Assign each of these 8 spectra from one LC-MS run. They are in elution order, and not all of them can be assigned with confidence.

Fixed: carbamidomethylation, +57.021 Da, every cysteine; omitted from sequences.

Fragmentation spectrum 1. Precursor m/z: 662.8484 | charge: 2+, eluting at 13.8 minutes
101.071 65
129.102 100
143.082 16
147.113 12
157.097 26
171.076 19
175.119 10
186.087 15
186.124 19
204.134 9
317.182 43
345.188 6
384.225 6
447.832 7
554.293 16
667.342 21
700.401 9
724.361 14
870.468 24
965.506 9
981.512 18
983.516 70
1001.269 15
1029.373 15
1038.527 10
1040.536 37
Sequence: GVQGP[Oxidation]P[Oxidation]GPTGKP[Oxidation]GK
Certainty: 0.75
Other contenders: another sequence or form (0.25)
Assignments:
y(1)	147.113
y(2)	204.134
y(3)	317.182
y(7)	700.401
y(9)	870.468
y(10)	983.516
y(11)	1040.536
b(2)	157.097
y(2)-H2O	186.124
y(10)-H2O	965.506
a(2)	129.102
internal-GP[Oxidation]-CO	143.082
internal-GP[Oxidation]	171.076
internal-QG	186.087
internal-PTGK	384.225
internal-P[Oxidation]GPTGK	554.293
Q immonium	101.071

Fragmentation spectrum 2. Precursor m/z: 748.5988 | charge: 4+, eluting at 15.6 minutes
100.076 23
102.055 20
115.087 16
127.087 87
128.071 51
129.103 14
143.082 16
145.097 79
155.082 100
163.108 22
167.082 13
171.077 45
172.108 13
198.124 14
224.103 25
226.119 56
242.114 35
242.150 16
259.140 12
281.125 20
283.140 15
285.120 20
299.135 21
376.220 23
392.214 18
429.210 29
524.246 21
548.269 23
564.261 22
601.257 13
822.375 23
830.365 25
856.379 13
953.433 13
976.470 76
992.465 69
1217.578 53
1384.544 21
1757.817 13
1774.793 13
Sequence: unassigned

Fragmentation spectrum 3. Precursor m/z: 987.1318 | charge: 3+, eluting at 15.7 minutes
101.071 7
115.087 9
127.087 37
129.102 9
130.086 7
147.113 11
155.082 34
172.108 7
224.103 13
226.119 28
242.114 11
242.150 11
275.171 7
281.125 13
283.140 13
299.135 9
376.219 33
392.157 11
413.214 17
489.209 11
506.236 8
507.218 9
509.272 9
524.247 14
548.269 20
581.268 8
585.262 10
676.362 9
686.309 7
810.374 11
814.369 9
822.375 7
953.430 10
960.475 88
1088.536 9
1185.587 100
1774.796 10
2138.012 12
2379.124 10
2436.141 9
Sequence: GPSGPQGPSGPP[Oxidation]GP[Oxidation]KGNSGEPGAP[Oxidation]GNKGDTGAK
Certainty: 0.15
Other contenders: GPSGPQGPSGP[Oxidation]P[Oxidation]GPKGNSGEPGAP[Oxidation]GNKGDTGAK (0.15); another sequence or form (0.70)
The doubt is over which residue is modified.
Assignments for the first candidate:
y(1)	147.113
y(3)	275.171
y(4)	376.219
y(6)	548.269
y(7)	676.362
y(10)	960.475
y(12)	1088.536
y(13)	1185.587
y(23)	2138.012
y(26)	2379.124
y(27)	2436.141
b(2)	155.082
b(3)	242.114
b(4)	299.135
b(6)	524.247
b(7)	581.268
b(10)	822.375
b(20)	1774.796
y(1)-H2O	129.102
y(1)-NH3	130.086
b(3)-H2O	224.103
b(4)-H2O	281.125
b(6)-H2O	506.236
b(6)-NH3	507.218
a(2)	127.087
internal-PQ	226.119
internal-P[Oxidation]K	242.150
internal-GPQ	283.140
internal-P[Oxidation]KGN	413.214
internal-PP[Oxidation]GP[Oxidation]K	509.272
internal-P[Oxidation]GNKGD	585.262
Q immonium	101.071

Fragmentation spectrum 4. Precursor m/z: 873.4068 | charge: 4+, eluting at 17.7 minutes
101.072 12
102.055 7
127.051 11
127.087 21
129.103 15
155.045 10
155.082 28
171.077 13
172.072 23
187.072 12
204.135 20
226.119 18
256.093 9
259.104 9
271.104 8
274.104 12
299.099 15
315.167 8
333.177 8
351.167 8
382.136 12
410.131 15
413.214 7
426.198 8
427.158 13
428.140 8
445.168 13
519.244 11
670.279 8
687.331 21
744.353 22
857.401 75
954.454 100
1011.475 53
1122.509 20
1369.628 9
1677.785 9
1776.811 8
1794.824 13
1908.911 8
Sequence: GNSGEPGAP[Oxidation]GNKGDTGAKGEP[Oxidation]GP[Oxidation]TGIQGPP[Oxidation]GPAGEEGK
Certainty: 0.15
Other contenders: GNSGEP[Oxidation]GAP[Oxidation]GNKGDTGAKGEP[Oxidation]GPTGIQGPP[Oxidation]GPAGEEGK (0.15); another sequence or form (0.70)
The doubt is over which residue is modified.
Assignments for the first candidate:
y(2)	204.135
y(3)	333.177
y(5)	519.244
y(7)	687.331
y(8)	744.353
y(9)	857.401
y(10)	954.454
y(11)	1011.475
b(2)	172.072
b(3)	259.104
b(5)	445.168
b(8)	670.279
y(1)-H2O	129.103
y(3)-H2O	315.167
y(12)-NH3	1122.509
b(2)-NH3	155.045
b(4)-NH3	299.099
b(5)-H2O	427.158
b(5)-NH3	428.140
internal-PG-CO	127.087
internal-PG	155.082
internal-P[Oxidation]G	171.077
internal-GE	187.072
internal-PGA	226.119
internal-SGE-H2O	256.093
internal-SGE	274.104
internal-P[Oxidation]GNK	413.214
Q immonium	101.072
E immonium	102.055

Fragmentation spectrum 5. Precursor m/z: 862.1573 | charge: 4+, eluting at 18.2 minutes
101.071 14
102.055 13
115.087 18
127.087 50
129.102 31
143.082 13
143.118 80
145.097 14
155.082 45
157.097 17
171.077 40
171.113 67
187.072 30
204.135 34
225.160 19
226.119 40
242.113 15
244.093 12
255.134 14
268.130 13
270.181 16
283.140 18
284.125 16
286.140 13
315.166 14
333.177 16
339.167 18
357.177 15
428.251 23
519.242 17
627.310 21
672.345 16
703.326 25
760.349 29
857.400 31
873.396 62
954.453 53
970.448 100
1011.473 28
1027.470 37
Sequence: GLVGEP[Oxidation]GPAGSKGESGNKGEP[Oxidation]GAAGPQGPP[Oxidation]GPSGEEGK
Certainty: 0.30
Other contenders: another sequence or form (0.70)
Assignments:
y(2)	204.135
y(3)	333.177
y(5)	519.242
y(7)	703.326
y(8)	760.349
y(9)	873.396
y(10)	970.448
y(11)	1027.470
b(2)	171.113
b(3)	270.181
y(1)-H2O	129.102
y(3)-H2O	315.166
a(2)	143.118
internal-AA-CO	115.087
internal-GP-CO	127.087
internal-AA	143.082
internal-GP	155.082
internal-VG	157.097
internal-P[Oxidation]G	171.077
internal-GE	187.072
internal-PQ	226.119
internal-P[Oxidation]GA	242.113
internal-P[Oxidation]GP	268.130
internal-GPQ	283.140
internal-VGE	286.140
internal-P[Oxidation]GPA	339.167
Q immonium	101.071
E immonium	102.055

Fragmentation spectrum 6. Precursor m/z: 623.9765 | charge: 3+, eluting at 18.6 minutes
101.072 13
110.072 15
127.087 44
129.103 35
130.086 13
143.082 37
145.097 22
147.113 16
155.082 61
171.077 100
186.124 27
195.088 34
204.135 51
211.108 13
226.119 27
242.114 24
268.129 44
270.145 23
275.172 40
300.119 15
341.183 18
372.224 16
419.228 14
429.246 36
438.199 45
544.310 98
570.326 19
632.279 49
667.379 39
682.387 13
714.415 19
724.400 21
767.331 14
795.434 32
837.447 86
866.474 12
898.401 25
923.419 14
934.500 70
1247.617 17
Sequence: GHP[Oxidation]GPP[Oxidation]GPP[Oxidation]GEQGLP[Oxidation]GVAGK
Certainty: 0.30
Other contenders: another sequence or form (0.70)
Assignments:
y(1)	147.113
y(2)	204.135
y(3)	275.172
y(6)	544.310
y(8)	714.415
b(2)	195.088
b(7)	632.279
y(1)-H2O	129.103
y(1)-NH3	130.086
y(2)-H2O	186.124
internal-P[Oxidation]GP	268.129
internal-P[Oxidation]GV	270.145
internal-P[Oxidation]GE	300.119
internal-GLP[Oxidation]G	341.183
internal-P[Oxidation]GPP[Oxidation]G	438.199
Q immonium	101.072
H immonium	110.072

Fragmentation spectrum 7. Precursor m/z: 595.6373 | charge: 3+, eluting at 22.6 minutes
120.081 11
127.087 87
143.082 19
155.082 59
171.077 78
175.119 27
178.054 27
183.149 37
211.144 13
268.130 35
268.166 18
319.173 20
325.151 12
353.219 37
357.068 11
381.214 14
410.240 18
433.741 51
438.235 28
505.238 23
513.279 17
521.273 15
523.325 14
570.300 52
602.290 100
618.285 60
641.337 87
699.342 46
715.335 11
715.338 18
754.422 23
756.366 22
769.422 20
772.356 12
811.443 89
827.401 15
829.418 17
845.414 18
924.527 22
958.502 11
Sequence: GPP[Oxidation]GPVGPP[Oxidation]GLAGPPGESGR
Certainty: 0.65
Other contenders: another sequence or form (0.35)
Assignments:
y(1)	175.119
y(3)	319.173
y(5)	505.238
y(6)	602.290
y(7)	699.342
y(8)	756.366
y(9)	827.401
b(2)	155.082
b(3)	268.130
b(4)	325.151
b(6)	521.273
b(10)	845.414
b(11)	958.502
a(2)	127.087
internal-PP[Oxidation]GL	381.214

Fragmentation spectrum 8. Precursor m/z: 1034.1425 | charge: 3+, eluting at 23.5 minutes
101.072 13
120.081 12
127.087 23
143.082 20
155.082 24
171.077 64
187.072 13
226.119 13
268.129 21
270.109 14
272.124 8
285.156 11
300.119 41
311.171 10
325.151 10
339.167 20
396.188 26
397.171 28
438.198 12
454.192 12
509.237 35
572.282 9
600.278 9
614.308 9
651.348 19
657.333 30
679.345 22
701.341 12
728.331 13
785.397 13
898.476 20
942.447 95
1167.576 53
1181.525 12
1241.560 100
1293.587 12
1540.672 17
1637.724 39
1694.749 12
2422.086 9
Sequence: GLP[Oxidation]GPP[Oxidation]GAP[Oxidation]GPQGFQGPP[Oxidation]GEP[Oxidation]GEP[Oxidation]GASGPMGPR
Certainty: 0.30
Other contenders: another sequence or form (0.70)
Assignments:
y(6)	614.308
y(7)	701.341
y(10)	942.447
y(13)	1241.560
y(16)	1540.672
y(17)	1637.724
y(18)	1694.749
y(25)	2422.086
b(8)	679.345
a(8)	651.348
internal-P[Oxidation]GP	268.129
internal-P[Oxidation]GE	300.119
internal-GPP[Oxidation]G	325.151
internal-PP[Oxidation]GA	339.167
internal-P[Oxidation]GPQ	396.188
internal-PP[Oxidation]GE	397.171
internal-P[Oxidation]GPP[Oxidation]G	438.198
internal-P[Oxidation]GPP[Oxidation]GA	509.237
internal-P[Oxidation]GPQGF	600.278
Q immonium	101.072
F immonium	120.081

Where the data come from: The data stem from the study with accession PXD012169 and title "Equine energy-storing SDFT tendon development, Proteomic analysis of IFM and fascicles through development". Taxon: Equus caballus. Digested with trypsin. Spectrometer: Q Exactive.